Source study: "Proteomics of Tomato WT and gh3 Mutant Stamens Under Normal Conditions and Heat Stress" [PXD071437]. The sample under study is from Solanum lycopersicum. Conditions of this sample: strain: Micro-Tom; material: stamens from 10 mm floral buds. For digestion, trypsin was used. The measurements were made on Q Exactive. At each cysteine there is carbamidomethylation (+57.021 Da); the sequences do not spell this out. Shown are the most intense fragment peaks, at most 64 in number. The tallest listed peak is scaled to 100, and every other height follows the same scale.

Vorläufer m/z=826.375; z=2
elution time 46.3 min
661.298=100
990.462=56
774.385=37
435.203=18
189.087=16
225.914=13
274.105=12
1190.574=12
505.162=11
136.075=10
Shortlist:
1. STGDTSLSELPECQK - 90%
Intensity explained: 88% | Organism: Solanum lycopersicum | Neutral mass: 1650.735 Da | Order not fixed by the main ion series: S1-T2, G3-T5, S6-L7, S8-E9, P11-E12, C13-K15
Assigned peaks:
- y3, 435.203
- y5, 661.298
- y6, 774.385
- y8, 990.462
- y10, 1190.574
- b2, 189.087
- internal-TGD, 274.105